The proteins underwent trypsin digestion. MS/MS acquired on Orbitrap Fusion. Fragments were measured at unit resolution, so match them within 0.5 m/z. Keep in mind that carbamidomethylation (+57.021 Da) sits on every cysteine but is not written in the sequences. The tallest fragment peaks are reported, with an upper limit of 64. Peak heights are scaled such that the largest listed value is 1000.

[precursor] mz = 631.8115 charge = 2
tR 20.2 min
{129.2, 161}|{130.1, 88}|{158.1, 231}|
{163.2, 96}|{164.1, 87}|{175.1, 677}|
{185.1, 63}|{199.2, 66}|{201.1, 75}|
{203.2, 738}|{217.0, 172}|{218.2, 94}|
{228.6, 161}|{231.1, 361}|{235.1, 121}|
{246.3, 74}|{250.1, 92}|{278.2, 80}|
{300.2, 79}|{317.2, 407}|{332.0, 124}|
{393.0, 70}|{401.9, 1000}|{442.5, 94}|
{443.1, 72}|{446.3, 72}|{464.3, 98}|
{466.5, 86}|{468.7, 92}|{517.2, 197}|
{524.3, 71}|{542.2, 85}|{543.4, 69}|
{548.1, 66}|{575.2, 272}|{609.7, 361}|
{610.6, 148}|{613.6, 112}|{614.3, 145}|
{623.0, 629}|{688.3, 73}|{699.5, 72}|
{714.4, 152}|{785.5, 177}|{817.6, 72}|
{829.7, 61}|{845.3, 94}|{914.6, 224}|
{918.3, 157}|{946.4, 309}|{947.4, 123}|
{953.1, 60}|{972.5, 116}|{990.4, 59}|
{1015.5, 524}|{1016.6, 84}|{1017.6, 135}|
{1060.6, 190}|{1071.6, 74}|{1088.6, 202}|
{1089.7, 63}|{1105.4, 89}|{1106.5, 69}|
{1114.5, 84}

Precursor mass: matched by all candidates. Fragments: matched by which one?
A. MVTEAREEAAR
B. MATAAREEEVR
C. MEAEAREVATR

It's A: MVTEAREEAAR. Matched b and y ions stand at 15 for A, 6 for B and 9 for C.

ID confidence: 0.99
Matched peaks:
401.9  y7²⁺
203.2  a2
175.1  y1
623.0  prec-H2O²⁺
1015.5  y9-NH3
317.2  y3
231.1  b2
946.4  b8
575.2  y5
158.1  y1-NH3
1088.6  b10
785.5  y7-NH3
714.4  y6-NH3
1017.6  b9
332.0  b3
947.4  b8+i
466.5  y8²⁺
1114.5  y10-NH3
1016.6  y9-NH3+i
300.2  y3-NH3
246.3  y2
1071.6  b10-NH3
688.3  b6
817.6  b7
446.3  y4
443.1  b4-H2O
1089.7  b10+i